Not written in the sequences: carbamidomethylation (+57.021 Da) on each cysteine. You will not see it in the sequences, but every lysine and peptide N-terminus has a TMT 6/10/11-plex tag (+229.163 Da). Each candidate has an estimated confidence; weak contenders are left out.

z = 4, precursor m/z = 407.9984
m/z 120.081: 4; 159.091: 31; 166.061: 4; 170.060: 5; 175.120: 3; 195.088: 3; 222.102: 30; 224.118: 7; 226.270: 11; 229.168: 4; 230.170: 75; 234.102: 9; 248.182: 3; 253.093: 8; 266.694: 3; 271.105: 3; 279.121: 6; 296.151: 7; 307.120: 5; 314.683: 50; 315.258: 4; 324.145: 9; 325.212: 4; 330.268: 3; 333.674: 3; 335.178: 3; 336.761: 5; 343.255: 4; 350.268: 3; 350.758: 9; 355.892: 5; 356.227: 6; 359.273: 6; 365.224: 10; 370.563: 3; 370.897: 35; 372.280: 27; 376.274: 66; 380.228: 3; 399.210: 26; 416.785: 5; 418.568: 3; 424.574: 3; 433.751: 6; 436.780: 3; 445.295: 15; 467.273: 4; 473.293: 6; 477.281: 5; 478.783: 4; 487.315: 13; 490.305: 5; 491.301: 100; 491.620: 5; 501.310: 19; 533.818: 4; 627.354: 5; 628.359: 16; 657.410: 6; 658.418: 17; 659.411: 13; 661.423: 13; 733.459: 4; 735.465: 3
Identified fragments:
* 159.091 = imm. W
* 230.170 = intact tag
* 253.093 = int(HD)
* 296.151 = int(WH-CO)
* 314.683 = y3++
* 315.258 = a1
* 324.145 = int(WH)
* 343.255 = b1
* 350.758 = b2++
* 376.274 = y1
* 380.228 = b5+++
* 399.210 = y4-NH3++
* 418.568 = b6+++
* 473.293 = y2-H2O
* 491.301 = y2
* 501.310 = b4++
* 627.354 = b6++
* 628.359 = y3
Call: LKDWHDK
Certainty: high, 95%
Bond coverage: 5 of 6
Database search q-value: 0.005
From protein: Polypeptide N-acetylgalactosaminyltransferase 10 (GALNT10, Q86SR1)
Neutral mass: 1627.964 Da
Order taken from the database: D3-W4

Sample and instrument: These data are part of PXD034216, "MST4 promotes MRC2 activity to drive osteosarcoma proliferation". Taxon: Homo sapiens. Proteins were cut into peptides with trypsin. Fragmentation by HCD; spectra measured on Orbitrap Fusion.